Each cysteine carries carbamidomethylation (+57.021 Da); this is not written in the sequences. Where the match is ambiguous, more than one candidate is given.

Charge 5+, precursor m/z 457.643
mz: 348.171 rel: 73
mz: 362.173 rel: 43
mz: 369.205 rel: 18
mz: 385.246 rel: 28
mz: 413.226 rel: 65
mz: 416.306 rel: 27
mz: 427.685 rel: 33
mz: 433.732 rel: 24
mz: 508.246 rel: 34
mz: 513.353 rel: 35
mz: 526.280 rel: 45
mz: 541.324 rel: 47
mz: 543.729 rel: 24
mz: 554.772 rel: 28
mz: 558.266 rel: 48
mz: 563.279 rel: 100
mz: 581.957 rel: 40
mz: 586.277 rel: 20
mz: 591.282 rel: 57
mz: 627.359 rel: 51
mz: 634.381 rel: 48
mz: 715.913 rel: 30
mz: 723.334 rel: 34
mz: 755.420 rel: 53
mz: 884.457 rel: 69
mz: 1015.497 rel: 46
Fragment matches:
416.31 → y3
513.35 → y4
541.32 → y9²⁺
634.38 → y11²⁺
715.91 → y12²⁺
586.28 → b4
723.33 → b5
362.17 → b5²⁺
427.69 → b6²⁺
558.27 → b13³⁺
591.28 → b14³⁺
543.73 → b8-H2O²⁺
Best hit: DRQWHMYSVTDRPVPIKR, 90%
Modifications: none; Chemical formula: C101H158N32O27S; Intensity explained: 40%; Backbone bonds with an ion: 8 of 17; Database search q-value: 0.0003; Precursor neutral mass: 2283.179 Da; Order not fixed by the main ion series: D1-W4, S8-V9, T10-P13, I16-R18

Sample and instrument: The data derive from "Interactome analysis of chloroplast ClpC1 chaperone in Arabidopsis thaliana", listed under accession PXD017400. This sample is of Arabidopsis thaliana origin. Experimental condition: material: rosette leaf, StrepTactin affinity eluate. Digestion: trypsin. The spectra were recorded on Q Exactive.